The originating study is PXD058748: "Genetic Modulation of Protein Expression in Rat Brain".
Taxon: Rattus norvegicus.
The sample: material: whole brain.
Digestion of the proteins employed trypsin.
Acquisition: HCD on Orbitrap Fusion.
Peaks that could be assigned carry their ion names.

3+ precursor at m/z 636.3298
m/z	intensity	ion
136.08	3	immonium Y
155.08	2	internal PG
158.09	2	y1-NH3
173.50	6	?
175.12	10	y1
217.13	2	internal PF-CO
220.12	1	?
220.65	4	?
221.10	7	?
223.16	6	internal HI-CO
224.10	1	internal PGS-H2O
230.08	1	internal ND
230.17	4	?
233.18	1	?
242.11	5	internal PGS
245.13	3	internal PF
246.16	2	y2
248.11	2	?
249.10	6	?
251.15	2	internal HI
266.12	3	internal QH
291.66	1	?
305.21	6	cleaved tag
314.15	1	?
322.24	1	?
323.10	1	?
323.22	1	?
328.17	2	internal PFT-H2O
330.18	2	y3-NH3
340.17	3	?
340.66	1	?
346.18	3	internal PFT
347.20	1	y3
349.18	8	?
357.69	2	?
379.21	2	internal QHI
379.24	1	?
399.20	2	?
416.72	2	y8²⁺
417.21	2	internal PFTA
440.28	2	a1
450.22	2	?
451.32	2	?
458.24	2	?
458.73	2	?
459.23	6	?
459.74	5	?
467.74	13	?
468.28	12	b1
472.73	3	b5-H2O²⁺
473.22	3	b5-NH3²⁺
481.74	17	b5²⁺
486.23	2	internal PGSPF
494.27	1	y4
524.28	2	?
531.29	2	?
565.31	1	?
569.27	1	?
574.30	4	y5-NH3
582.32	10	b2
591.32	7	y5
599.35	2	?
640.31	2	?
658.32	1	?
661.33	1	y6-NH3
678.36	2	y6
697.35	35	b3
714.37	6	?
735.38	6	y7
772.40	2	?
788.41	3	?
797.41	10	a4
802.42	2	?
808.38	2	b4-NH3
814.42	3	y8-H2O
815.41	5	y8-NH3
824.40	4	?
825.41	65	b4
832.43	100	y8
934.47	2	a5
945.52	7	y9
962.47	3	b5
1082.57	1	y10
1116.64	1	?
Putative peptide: [TMTpro]-YNDQHIPGSPFTAR, probability 99%
Calculated monoisotopic mass: 1905.9658 Da | Precursor error: +0.9 ppm | Explained intensity: 76% | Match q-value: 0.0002 | From protein: Filamin A (Flna, A0A8I5ZV49) | Residues: 1938-1951 | Order taken from the database: none